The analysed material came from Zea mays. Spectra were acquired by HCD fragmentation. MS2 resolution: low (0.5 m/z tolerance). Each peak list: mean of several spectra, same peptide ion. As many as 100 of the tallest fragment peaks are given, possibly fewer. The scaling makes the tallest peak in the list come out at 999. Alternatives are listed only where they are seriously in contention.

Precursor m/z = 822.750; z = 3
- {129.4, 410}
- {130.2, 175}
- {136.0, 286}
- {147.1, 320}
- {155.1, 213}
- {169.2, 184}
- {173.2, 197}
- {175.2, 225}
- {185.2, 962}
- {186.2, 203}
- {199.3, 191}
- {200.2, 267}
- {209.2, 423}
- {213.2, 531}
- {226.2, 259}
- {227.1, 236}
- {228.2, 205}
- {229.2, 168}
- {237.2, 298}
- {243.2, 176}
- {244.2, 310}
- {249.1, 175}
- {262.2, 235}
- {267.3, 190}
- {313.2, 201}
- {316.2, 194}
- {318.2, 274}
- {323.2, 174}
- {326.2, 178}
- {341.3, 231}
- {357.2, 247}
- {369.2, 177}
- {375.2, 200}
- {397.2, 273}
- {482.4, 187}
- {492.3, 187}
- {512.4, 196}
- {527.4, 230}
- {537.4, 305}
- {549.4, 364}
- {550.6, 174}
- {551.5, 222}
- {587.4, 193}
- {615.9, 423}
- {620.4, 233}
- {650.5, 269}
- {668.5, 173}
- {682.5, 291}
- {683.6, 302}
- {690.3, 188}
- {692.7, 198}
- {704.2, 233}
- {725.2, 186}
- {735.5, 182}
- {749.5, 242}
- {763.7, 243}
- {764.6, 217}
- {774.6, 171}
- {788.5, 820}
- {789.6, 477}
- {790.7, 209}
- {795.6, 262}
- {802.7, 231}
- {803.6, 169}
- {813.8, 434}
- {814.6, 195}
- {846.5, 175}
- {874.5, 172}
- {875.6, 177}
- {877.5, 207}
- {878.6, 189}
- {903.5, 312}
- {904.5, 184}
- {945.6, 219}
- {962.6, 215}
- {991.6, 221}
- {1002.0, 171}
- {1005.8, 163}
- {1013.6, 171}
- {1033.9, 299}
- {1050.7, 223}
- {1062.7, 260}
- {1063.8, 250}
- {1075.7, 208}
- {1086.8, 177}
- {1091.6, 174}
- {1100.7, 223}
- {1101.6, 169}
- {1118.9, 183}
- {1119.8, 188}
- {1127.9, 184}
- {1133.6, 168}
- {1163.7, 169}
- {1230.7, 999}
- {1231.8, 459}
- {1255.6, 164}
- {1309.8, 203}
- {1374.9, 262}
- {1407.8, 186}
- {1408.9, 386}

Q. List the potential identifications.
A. IVQADAVQHLVELM(+15.99)DPAAGMVDK
Reliability: 99%
Competing matches: none

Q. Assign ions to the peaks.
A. 147.1 -> y1; 185.2 -> a2; 213.2 -> b2; 244.2 -> y2-18; 262.2 -> y2; 313.2 -> a3; 323.2 -> b3-18; 341.3 -> b3; 492.3 -> y4; 527.4 -> b5; 549.4 -> y5; 620.4 -> y6; 788.5 -> y8; 789.6 -> y8 M+1; 903.5 -> y9; 904.5 -> y9 M+1; 945.6 -> b9-17; 962.6 -> b9; 1050.7 -> y10; 1075.7 -> b10; 1127.9 -> y21^2+; 1163.7 -> y11